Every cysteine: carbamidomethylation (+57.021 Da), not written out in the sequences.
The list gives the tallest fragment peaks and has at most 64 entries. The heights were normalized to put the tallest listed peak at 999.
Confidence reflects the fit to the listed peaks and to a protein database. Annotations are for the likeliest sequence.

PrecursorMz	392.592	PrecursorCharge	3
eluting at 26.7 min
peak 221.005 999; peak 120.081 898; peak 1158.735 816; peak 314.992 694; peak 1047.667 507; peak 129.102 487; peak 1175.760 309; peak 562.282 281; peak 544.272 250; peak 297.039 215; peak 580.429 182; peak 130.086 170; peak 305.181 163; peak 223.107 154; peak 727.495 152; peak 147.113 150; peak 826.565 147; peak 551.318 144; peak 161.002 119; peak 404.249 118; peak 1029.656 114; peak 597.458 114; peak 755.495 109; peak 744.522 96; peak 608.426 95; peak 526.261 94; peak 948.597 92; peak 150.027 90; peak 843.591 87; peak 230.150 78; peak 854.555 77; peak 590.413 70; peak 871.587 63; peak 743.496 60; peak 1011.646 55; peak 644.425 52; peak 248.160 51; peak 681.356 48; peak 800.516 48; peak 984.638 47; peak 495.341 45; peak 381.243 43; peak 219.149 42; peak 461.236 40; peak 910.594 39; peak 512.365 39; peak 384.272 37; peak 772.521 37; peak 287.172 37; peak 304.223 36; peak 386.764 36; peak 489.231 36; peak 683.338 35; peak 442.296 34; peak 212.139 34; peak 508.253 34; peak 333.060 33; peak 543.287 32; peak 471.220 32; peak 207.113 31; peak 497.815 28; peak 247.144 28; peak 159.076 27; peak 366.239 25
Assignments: 147.113 -> y1, 248.160 -> y2, 305.181 -> y3, 404.249 -> y4, 551.318 -> y5, 948.597 -> y8, 1047.667 -> y9, 384.272 -> b3, 512.365 -> b4, 772.521 -> b6, 386.764 -> b6²⁺, 871.587 -> b7, 1029.656 -> b9, 129.102 -> y1-H2O, 130.086 -> y1-NH3, 230.150 -> y2-H2O, 287.172 -> y3-H2O, 495.341 -> b4-NH3, 608.426 -> b5-NH3, 304.223 -> b5-H2O²⁺, 755.495 -> b6-NH3, 854.555 -> b7-NH3, 910.594 -> b8-H2O, 1011.646 -> b9-H2O, 744.522 -> a6, 843.591 -> a7, 1175.760 -> p, 120.081 -> imm. F
Possible peptides:
1. KVRKIFVGTK (prob. 0.99)
Formula: C55H98N16O12
Calculated mass: 1174.7550 Da
Intensity explained: 45%
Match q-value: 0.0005
Residues the ladder does not order: none

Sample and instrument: Sampled organism(s): Homo sapiens. Sample details: strain: Jurkat; material: cells; health: T-cell acute lymphoblastic leukemia; treatment: lysis with Triton X-100; dose: 0.113% (w/v); detergent concentration: high relative to critical micelle concentration; extract: HLA class I immunoprecipitation (W6/32); fraction: pooled odd fractions. Take into account that no protease digestion was applied to these peptides. The spectra were recorded on Orbitrap Fusion Lumos.